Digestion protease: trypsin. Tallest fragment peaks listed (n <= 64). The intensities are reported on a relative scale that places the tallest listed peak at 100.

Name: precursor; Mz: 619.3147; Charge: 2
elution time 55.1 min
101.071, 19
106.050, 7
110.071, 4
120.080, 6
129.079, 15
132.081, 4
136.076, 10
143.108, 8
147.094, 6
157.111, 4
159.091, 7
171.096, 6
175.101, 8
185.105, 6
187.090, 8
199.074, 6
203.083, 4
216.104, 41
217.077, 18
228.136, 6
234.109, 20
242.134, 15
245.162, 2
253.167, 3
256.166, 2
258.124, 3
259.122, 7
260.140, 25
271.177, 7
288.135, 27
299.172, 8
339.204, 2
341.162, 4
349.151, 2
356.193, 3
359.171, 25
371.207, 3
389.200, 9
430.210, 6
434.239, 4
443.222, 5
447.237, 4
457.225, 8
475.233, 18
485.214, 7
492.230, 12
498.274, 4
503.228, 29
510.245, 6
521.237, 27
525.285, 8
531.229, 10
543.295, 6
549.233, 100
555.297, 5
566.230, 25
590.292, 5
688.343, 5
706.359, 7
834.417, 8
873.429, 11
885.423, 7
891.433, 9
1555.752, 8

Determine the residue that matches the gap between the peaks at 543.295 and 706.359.
Spacing 163.064 -> tyrosine (Y), residue mass 163.063.

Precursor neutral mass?
The m/z less the proton mass (1.00728), all multiplied by 2, is 1236.615 Da.

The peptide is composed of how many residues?
It has 12 residues.

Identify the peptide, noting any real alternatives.
TWALAYAGGLQS, very strong, 98%

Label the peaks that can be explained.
{"Imm-Q": 101.07, "y(1)": 106.05, "Imm-Y": 136.08, "Imm-W": 159.09, "internal-GGL": 228.14, "y(2)": 234.11, "internal-ALA": 256.17, "a(2)": 260.14, "b(2)": 288.14, "internal-GLQ": 299.17, "b(3)-H2O": 341.16, "internal-YAGG": 349.15, "internal-GGLQ": 356.19, "b(3)": 359.17, "internal-WAL": 371.21, "y(5)-H2O": 443.22, "b(5)-H2O": 525.29, "b(5)": 543.30, "b(6)-H2O": 688.34, "b(6)": 706.36, "b(8)": 834.42, "b(9)-H2O": 873.43, "b(9)": 891.43}

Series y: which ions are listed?
y1 and y2.

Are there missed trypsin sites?
No site was missed.

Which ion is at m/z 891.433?
Peak at m/z 891.433, assigned b(9): the first 9 residues (TWALAYAGG), charge 1+.

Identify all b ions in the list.
b2, b3, b5, b6, b8 and b9.